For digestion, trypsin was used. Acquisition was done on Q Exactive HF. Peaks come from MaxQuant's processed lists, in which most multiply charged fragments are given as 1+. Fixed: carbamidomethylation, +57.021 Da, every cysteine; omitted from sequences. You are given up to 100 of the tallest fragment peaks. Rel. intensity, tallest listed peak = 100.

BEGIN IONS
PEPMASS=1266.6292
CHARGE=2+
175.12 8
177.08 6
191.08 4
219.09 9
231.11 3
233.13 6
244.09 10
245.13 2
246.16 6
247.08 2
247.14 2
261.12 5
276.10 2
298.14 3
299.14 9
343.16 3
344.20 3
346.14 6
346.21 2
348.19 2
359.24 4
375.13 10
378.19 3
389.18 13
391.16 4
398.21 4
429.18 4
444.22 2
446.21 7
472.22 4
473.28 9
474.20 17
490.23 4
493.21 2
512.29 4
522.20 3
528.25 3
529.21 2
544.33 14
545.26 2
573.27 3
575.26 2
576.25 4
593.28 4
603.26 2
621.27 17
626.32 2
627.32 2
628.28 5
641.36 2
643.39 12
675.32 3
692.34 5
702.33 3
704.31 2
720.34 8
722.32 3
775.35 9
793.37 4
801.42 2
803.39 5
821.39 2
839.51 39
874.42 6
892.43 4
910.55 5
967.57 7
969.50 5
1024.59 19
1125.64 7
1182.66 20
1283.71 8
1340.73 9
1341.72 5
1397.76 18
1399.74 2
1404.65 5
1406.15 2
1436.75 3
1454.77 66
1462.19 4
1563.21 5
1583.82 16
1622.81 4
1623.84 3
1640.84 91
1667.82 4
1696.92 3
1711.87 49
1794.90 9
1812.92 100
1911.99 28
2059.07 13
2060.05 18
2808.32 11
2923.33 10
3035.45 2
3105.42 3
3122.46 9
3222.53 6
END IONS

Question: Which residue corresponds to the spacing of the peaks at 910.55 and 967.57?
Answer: Peak-to-peak difference 57.02; matches glycine (G), residue mass 57.02.

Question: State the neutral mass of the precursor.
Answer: 2531.244 Da; that is (m/z − 1.00728) times 2.

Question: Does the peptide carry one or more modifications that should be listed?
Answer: None.

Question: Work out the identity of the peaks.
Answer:
| m/z | ion |
|---|---|
| 175.12 | y1+ |
| 246.16 | y2+ |
| 359.24 | y3+ |
| 473.28 | y4+ |
| 544.33 | y5+ |
| 643.39 | y6+ |
| 839.51 | y8+ |
| 910.55 | y9+ |
| 967.57 | y10+ |
| 1024.59 | y11+ |
| 1125.64 | y12+ |
| 1182.66 | y13+ |
| 1283.71 | y14+ |
| 1340.73 | y15+ |
| 1397.76 | y16+ |
| 1454.77 | y17+ |
| 1583.82 | y18+ |
| 1640.84 | y19+ |
| 1711.87 | y20+ |
| 1812.92 | y21+ |
| 1911.99 | y22+ |
| 2059.07 | y23+ |
| 244.09 | b3+ |
| 375.13 | b4+ |
| 474.20 | b5+ |
| 621.27 | b6+ |
| 720.34 | b7+ |
| 821.39 | b8+ |
| 892.43 | b9+ |
| 1436.75 | y17-H2O+ |
| 1794.90 | y21-H2O+ |
| 603.26 | b6-H2O+ |
| 702.33 | b7-H2O+ |
| 803.39 | b8-H2O+ |
| 874.42 | b9-H2O+ |
| 446.21 | a5+ |
| 593.28 | a6+ |
| 231.11 | internal MV |
| 247.08 | internal DM |
| 247.14 | internal VF |
| 346.14 | internal DMV |
| 346.21 | internal VFV |
| 348.19 | internal FVT |
| 378.19 | internal MVF |
| 493.21 | internal DMVF |

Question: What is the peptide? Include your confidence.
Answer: GADMVFVTAGEGGGTGTGGAPVVANIAR - 0.99

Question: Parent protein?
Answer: Cell division protein FtsZ (ftsZ, A0ABY3Z883), residues 92 to 119.

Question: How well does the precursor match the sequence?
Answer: That is an error of 0.0 ppm, since the calculated m/z is 1266.6292.

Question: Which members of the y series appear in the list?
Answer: y1, y2, y3, y4, y5, y6, y8, y9, y10, y11, y12, y13, y14, y15, y16, y17, y18, y19, y20, y21, y22 and y23.

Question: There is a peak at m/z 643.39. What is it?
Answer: For m/z 643.39, the assignment is y6+: the last 6 residues (VANIAR), charge 1+.